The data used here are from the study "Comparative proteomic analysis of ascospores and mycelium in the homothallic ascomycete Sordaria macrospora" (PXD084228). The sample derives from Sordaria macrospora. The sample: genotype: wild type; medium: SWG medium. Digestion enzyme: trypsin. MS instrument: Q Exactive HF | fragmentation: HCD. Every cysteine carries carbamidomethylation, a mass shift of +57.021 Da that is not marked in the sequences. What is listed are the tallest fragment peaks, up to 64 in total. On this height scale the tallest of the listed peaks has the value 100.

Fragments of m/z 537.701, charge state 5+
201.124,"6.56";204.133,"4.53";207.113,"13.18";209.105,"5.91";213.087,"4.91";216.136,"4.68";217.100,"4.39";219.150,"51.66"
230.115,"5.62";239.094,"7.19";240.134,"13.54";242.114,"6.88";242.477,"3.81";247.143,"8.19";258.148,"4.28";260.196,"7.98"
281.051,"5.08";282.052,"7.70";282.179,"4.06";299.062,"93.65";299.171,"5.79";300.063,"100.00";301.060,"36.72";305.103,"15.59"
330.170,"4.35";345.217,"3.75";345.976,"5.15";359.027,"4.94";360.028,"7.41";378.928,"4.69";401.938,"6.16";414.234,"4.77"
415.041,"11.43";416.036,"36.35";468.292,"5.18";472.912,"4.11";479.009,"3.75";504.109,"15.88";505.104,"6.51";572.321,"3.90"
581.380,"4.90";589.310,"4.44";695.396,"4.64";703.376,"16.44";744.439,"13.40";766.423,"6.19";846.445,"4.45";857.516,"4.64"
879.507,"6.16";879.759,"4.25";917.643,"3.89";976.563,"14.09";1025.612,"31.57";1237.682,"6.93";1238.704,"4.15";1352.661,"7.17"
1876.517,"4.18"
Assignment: VFSAATSLEKPTSKPDPAIYLHALK
Probability: 90%
Elemental formula: C124H198N30O36
Monoisotopic mass: 2683.4585 Da
Intensity explained: 19%
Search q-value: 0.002
Protein: Uncharacterized protein (SMACR_02584, A0A8S8ZY91)
Protein positions: 147-171
Taxon: Sordaria macrospora
Precursor neutral mass: 2683.469 Da
Order not fixed by the main ion series: V1-F2, S3-K14, P15-D16, P17-A18, H22-A23, L24-K25
Ion assignments: a2 219.150, b2 247.143, y2 260.196, y4 468.292, y5 581.380, y6 744.439, y7 857.516, y9 1025.612, y11 1237.682